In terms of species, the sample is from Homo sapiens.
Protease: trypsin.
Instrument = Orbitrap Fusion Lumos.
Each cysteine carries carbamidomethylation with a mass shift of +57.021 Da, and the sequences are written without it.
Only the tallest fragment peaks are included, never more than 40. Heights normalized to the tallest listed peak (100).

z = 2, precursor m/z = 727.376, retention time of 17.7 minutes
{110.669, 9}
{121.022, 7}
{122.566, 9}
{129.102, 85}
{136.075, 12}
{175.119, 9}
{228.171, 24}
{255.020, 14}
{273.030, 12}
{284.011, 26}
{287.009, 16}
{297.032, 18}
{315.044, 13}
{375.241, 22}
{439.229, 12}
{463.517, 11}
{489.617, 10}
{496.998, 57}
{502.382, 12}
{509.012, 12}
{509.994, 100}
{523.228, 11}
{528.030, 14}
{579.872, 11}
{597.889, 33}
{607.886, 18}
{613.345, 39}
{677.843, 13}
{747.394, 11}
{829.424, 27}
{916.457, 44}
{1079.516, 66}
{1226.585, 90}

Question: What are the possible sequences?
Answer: VKFYSSEPNNLR, 99%

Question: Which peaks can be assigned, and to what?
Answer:
| m/z | ion |
|---|---|
| 136.08 | Imm-Y |
| 175.12 | y(1)+ |
| 228.17 | b(2)+ |
| 375.24 | b(3)+ |
| 439.23 | int PNNL |
| 613.35 | y(5)+ |
| 677.84 | y(11)++ |
| 829.42 | y(7)+ |
| 916.46 | y(8)+ |
| 1079.52 | y(9)+ |
| 1226.59 | y(10)+ |

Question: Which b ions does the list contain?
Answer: b2 and b3.

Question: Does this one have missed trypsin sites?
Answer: Number missed: 1, directly after K2.